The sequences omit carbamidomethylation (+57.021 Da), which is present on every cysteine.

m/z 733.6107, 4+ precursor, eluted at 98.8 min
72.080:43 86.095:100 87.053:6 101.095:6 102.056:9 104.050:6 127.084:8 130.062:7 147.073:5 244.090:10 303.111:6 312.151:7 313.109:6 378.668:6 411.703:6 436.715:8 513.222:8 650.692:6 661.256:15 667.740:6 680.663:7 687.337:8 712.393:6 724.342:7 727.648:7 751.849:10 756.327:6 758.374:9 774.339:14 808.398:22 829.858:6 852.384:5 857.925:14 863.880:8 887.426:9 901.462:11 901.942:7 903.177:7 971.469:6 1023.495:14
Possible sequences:
- GHSYSEIINESVIESVDSLNPFMHAR (0.90)
Elemental formula: C127H195N35O43S | Share of listed intensity explained: 63% | Bond coverage: 10 of 25 | Observed mass: 2930.414 Da
Assignments:
72.080 43 Imm-V
86.095 100 Imm-L/I
87.053 6 ?
101.095 6 ?
102.056 9 Imm-E
104.050 6 Imm-M
127.084 8 ?
130.062 7 ?
147.073 5 ?
244.090 10 ?
303.111 6 ?
312.151 7 ?
313.109 6 ?
378.668 6 b7-H2O 2+
411.703 6 ?
436.715 8 y7 2+
513.222 8 ?
650.692 6 ?
661.256 15 b6
667.740 6 ?
680.663 7 ?
687.337 8 y12 2+
712.393 6 ?
724.342 7 ?
727.648 7 ?
751.849 10 y13 2+
756.327 6 b7-H2O
758.374 9 y6
774.339 14 b7
808.398 22 y14 2+
829.858 6 ?
852.384 5 ?
857.925 14 y15 2+
863.880 8 ?
887.426 9 b8
901.462 11 y16 2+
901.942 7 ?
903.177 7 ?
971.469 6 ?
1023.495 14 ?

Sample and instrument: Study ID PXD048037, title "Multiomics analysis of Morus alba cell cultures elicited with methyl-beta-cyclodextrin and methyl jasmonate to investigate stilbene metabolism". Source species: Morus alba. Experimental condition: material: suspension culture cells; extract: total protein, phenol extraction, tryptic digest. Cleavage enzyme: trypsin. Acquisition details: instrument 6550 iFunnel Q-TOF LC/MS, fragmentation CID.